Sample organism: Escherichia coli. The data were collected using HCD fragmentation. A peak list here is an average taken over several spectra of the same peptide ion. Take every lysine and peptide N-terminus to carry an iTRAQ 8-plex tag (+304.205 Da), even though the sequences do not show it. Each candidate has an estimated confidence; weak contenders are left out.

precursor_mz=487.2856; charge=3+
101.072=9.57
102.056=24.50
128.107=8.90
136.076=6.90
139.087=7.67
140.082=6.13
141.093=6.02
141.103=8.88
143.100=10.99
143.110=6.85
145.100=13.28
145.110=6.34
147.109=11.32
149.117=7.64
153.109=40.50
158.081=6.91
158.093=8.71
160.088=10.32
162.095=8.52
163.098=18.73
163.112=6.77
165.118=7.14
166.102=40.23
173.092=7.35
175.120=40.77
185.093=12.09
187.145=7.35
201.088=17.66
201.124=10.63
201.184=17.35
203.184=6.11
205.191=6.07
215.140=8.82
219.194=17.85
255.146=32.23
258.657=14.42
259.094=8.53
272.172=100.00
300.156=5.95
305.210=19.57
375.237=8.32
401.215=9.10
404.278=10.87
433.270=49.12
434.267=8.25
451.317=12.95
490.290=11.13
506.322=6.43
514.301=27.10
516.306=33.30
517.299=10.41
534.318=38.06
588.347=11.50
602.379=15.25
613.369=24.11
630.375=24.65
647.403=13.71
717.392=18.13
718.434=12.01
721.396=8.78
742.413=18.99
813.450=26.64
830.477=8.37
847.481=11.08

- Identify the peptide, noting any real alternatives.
  QTLAEVIEPR
Confidence: confident, 99%

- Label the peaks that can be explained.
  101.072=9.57 [immonium Q]
102.056=24.50 [immonium E]
128.107=8.90 [none]
136.076=6.90 [none]
139.087=7.67 [none]
140.082=6.13 [none]
141.093=6.02 [none]
141.103=8.88 [none]
143.100=10.99 [none]
143.110=6.85 [none]
145.100=13.28 [none]
145.110=6.34 [none]
147.109=11.32 [none]
149.117=7.64 [none]
153.109=40.50 [none]
158.081=6.91 [none]
158.093=8.71 [y1-NH3]
160.088=10.32 [none]
162.095=8.52 [none]
163.098=18.73 [none]
163.112=6.77 [none]
165.118=7.14 [none]
166.102=40.23 [none]
173.092=7.35 [internal AE-CO]
175.120=40.77 [y1]
185.093=12.09 [none]
187.145=7.35 [internal TL-CO]
201.088=17.66 [internal AE]
201.124=10.63 [none]
201.184=17.35 [none]
203.184=6.11 [none]
205.191=6.07 [none]
215.140=8.82 [internal TL]
219.194=17.85 [none]
255.146=32.23 [y2-NH3]
258.657=14.42 [none]
259.094=8.53 [none]
272.172=100.00 [y2]
300.156=5.95 [internal AEV]
305.210=19.57 [intact tag]
375.237=8.32 [none]
401.215=9.10 [y3]
404.278=10.87 [none]
433.270=49.12 [b1]
434.267=8.25 [b1 M+1]
451.317=12.95 [none]
490.290=11.13 [none]
506.322=6.43 [a2]
514.301=27.10 [y4]
516.306=33.30 [b2-H2O]
517.299=10.41 [b2-NH3]
534.318=38.06 [b2]
588.347=11.50 [none]
602.379=15.25 [none]
613.369=24.11 [y5]
630.375=24.65 [b3-NH3]
647.403=13.71 [b3]
717.392=18.13 [none]
718.434=12.01 [b4]
721.396=8.78 [none]
742.413=18.99 [y6]
813.450=26.64 [y7]
830.477=8.37 [none]
847.481=11.08 [b5]

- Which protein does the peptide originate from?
  Cell division protein FtsA (ftsA, P0ABH0), residues 291 to 300.